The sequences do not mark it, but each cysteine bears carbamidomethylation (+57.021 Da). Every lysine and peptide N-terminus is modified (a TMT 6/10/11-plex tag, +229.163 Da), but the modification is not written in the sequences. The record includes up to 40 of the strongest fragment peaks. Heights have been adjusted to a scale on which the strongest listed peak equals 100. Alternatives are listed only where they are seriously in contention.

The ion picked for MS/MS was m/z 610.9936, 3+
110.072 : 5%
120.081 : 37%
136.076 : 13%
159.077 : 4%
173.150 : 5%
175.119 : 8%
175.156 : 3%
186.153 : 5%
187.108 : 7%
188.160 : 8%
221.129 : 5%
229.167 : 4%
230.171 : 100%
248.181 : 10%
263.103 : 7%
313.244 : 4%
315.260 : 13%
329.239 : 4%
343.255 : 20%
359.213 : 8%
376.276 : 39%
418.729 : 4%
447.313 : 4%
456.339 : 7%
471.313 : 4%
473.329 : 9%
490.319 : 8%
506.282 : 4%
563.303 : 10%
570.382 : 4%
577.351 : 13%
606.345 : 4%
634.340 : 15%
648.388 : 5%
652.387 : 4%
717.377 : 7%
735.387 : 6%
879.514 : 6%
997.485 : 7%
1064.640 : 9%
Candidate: EFGATFDVSASNK [confident]
Modified residues: only the fixed ones; Molecular formula: C76[13C]8H129N17[15N]2O26; Theoretical neutral mass: 1829.9565 Da; Intensity explained: 60%; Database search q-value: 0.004; Protein: Uncharacterized protein (EMIHUDRAFT_240483, R1CII6); Peptide ends: one end was not made by the enzyme; Order taken from the database: F6-D7, V8-S9
Peak labels:
- 230.17: tag ion
- 376.28: y1
- 120.08: imm(F)
- 634.34: b4
- 577.35: y3
- 563.30: b3
- 490.32: y2
- 359.21: b1
- 997.49: b7
- 717.38: b5-H2O
- 735.39: b5
- 648.39: y4
- 606.35: a4
- 506.28: b2

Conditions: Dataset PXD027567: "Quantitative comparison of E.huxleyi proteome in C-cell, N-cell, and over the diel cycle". The analysed material came from Emiliania huxleyi. Enzymatic digestion was performed using trypsin. Acquisition details: instrument Q Exactive HF, fragmentation HCD.